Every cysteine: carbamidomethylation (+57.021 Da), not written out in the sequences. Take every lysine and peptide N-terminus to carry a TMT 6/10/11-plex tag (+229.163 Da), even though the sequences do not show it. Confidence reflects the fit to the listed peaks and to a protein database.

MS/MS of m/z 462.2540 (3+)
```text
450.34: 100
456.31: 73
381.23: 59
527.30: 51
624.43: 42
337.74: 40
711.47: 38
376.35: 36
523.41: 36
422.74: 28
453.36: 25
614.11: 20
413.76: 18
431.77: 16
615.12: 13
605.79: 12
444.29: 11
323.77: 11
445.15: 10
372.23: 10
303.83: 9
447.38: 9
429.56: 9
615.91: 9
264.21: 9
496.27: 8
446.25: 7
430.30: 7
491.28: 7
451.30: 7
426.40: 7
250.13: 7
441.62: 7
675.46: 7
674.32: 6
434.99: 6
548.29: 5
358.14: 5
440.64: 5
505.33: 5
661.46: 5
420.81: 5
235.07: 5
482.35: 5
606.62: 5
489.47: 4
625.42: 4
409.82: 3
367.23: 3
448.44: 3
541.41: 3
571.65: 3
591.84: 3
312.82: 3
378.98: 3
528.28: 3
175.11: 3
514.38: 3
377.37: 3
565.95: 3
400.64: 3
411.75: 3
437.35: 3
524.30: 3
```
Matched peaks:
376.35	y1
523.41	y2
624.43	y3
711.47	y4
527.30	b2
264.21	b2++
674.32	b3
337.74	b3++
381.23	b4++
431.77	b5++
372.23	b4-H2O++
422.74	b5-H2O++
496.27	b6-H2O++
456.31	parent-H2O+++
377.37	y1 isotope
524.30	y2 isotope
528.28	b2 isotope
625.42	y3 isotope
Suggested sequence: CHFSTFK - 0.99
Modifications: only the fixed ones
Molecular formula: C58[13C]8H99N13[15N]2O15S
Calculated monoisotopic mass: 1383.7375 Da
Precursor error: +1.9 ppm
Bonds covered: 5 of 6
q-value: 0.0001
Protein: Phosphatidylinositol-3,5-bisphosphate 3-phosphatase MTMR4 (MTMR4, Q9NYA4)
Position in protein: 99-105
Organism: Homo sapiens
Neutral mass: 1383.740 Da
Stretches of unproven order: C1-H2

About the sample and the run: This one is from Homo sapiens. Conditions of this sample: run type: fraction series; strain: Jurkat; material: cells; health: T-cell acute lymphoblastic leukemia cell line; time: 4 hours; tmt channels: vehicle (DMSO) x3, ALV1 1 µM, ALV2 1 µM; fraction: 12. Proteins were cut into peptides with trypsin. Fragmentation was carried out by CID, with Orbitrap Fusion Lumos as the instrument. Low-resolution MS/MS; allow 0.5 m/z on fragment masses.